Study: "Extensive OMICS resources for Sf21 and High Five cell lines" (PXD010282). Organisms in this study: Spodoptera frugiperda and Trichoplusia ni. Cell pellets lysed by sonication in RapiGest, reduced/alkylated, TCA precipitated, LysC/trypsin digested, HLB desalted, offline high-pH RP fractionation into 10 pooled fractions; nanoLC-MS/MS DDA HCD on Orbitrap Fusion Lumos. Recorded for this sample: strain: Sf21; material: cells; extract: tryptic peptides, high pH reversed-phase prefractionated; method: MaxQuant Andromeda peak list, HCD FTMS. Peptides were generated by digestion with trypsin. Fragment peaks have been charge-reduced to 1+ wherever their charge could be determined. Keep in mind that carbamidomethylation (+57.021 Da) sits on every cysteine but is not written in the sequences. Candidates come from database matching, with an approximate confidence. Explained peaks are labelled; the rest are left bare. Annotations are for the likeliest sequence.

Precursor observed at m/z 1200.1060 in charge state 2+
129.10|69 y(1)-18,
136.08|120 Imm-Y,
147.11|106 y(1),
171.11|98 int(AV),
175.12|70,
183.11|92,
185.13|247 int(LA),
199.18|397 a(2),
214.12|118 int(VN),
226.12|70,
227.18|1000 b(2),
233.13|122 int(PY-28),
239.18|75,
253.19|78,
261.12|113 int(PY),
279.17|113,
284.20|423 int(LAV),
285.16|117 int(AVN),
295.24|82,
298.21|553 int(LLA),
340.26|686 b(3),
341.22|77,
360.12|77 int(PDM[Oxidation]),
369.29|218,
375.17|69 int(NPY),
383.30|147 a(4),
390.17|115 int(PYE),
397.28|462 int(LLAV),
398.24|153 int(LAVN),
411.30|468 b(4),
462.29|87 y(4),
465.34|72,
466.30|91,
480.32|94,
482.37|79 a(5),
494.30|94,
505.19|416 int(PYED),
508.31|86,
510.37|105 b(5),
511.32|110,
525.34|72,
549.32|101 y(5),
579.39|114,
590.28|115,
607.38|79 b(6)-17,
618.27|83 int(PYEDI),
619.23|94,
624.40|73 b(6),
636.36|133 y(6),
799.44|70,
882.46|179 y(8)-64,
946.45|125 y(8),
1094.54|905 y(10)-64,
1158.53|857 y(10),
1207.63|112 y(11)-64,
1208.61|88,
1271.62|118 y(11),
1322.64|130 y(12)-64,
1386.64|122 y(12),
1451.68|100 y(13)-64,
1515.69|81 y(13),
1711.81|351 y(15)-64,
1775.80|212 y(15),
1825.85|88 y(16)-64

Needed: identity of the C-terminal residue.
Lysine, symbol K.

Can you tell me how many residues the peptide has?
Its length is 21 residues.

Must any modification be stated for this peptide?
Yes. Modification list: oxidation on M14.

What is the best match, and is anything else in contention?
ILLAVNPYEDIPDM[Oxidation]YSSTTIK
Estimated confidence: 99%

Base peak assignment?
At m/z 227.18: b(2), corresponding to the first 2 residues (IL), charge 1+.

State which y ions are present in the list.
y1, y4, y5, y6, y8, y10, y11, y12, y13 and y15.